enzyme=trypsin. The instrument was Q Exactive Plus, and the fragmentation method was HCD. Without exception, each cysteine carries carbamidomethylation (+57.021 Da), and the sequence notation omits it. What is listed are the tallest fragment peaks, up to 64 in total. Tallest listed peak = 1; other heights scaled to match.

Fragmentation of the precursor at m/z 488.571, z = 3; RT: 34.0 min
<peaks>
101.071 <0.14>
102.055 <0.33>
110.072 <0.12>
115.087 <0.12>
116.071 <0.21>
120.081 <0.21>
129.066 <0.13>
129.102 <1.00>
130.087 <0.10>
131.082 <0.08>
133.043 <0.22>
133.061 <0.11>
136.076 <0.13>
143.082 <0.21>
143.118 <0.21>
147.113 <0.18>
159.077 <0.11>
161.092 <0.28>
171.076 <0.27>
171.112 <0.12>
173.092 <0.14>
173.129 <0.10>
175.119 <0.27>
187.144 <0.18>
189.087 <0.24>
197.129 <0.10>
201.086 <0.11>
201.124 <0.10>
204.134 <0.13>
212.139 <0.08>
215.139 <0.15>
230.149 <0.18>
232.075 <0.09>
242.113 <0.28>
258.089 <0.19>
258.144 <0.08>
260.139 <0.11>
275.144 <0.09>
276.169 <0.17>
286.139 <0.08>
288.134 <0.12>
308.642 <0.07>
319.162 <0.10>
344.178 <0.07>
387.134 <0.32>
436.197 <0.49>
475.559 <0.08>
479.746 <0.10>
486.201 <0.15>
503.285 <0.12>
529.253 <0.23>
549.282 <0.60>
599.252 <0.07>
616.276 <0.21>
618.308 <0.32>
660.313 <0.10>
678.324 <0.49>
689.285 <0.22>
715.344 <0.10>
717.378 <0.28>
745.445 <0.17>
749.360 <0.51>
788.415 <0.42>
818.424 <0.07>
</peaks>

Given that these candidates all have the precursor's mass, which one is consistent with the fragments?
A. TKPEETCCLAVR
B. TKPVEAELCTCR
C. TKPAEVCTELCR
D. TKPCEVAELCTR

D fits best.

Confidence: 0.98
Ions assigned: 549.282 y4, 749.360 y6, 436.197 y3, 678.324 y5, 102.055 imm(E), 387.134 internal-PCE, 175.119 y1, 133.043 imm(C(cam)), 616.276 b5, 230.149 b2, 276.169 y2, 486.201 internal-PCEV, 715.344 b6, 660.313 y5-H2O, 275.144 y4^2, 212.139 b2-H2O, 599.252 b5-NH3, 308.642 b5^2